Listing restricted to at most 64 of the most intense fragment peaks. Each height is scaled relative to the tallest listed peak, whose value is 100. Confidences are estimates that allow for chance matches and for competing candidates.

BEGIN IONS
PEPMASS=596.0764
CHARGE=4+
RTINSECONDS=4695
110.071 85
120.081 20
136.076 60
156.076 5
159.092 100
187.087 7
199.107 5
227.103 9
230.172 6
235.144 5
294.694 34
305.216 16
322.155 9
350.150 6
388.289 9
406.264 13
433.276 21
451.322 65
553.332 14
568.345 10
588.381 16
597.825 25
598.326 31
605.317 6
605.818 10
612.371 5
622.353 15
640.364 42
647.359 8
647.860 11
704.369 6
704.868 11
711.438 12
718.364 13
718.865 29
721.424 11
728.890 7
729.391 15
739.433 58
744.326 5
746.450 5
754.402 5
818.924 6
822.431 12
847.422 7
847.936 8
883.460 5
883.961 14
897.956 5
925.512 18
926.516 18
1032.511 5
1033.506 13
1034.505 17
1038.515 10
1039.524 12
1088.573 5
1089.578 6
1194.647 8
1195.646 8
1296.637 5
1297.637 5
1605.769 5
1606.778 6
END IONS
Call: [+304.2071]-TFSVWYVPEVTGTHK[+304.2071] plus a sodium ion in place of a proton (+21.982 Da), site not determined
How sure: highly likely, 90%
Other possibilities: -
From protein: Filamin-A (FLNA, P21333); Location: 341-355; Measured neutral mass: 2380.276 Da
Fragment annotation:
m/z 110.071: Imm-H
m/z 120.081: Imm-F
m/z 136.076: Imm-Y
m/z 159.092: Imm-W
m/z 294.694: y2++
m/z 305.216: tag ion
m/z 322.155: int(WY-CO)
m/z 350.150: int(WY)
m/z 406.264: b1
m/z 451.322: y1
m/z 553.332: b2
m/z 588.381: y2
m/z 597.825: y8++
m/z 598.326: y8++ 13C
m/z 612.371: a3
m/z 622.353: b3-H2O
m/z 640.364: b3
m/z 647.359: y9++
m/z 647.860: y9++ 13C
m/z 711.438: a4
m/z 721.424: b4-H2O
m/z 728.890: y10++
m/z 739.433: b4
m/z 746.450: y4
m/z 925.512: b5
m/z 926.516: b5 13C
m/z 1088.573: b6
m/z 1089.578: b6 13C
m/z 1194.647: y8
m/z 1195.646: y8 13C

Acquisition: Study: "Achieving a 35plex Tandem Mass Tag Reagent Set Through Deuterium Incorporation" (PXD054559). The biological source of the sample is Homo sapiens. Proteins were proteolysed with trypsin. Ions fragmented via HCD.